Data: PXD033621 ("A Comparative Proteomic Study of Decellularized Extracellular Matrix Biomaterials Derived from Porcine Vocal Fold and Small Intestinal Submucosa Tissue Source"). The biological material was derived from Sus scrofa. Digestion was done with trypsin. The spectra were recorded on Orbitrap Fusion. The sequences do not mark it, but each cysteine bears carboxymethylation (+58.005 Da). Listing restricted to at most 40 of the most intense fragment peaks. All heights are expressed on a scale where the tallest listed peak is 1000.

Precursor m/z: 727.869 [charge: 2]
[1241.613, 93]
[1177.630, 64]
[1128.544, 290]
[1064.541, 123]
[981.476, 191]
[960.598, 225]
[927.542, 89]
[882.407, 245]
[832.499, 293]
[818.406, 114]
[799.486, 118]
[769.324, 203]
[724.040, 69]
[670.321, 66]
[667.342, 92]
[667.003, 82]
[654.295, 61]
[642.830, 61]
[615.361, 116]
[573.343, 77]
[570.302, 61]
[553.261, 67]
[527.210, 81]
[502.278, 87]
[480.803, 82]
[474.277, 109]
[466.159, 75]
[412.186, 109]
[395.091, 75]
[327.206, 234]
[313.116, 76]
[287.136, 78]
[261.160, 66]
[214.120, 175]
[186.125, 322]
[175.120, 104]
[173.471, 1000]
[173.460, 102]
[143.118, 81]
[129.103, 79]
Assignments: 175.12 [y1+] | 654.30 [y6+] | 769.32 [y7+] | 882.41 [y8+] | 981.48 [y9+] | 1128.54 [y10+] | 1241.61 [y11+] | 214.12 [b2+] | 327.21 [b3+] | 474.28 [b4+] | 573.34 [b5+] | 818.41 [y8-CH4SO+] | 1064.54 [y10-CH4SO+] | 1177.63 [y11-CH4SO+] | 186.13 [a2+]
Interpretation: NVIFVIDTSGSM[+15.9949]R 99%
Molecular formula: C62H103N17O21S
Calculated monoisotopic mass: 1453.7235 Da
Explained intensity: 42%
Bond coverage: 7 of 12
Order not fixed by the main ion series: N1-V2, T8-M12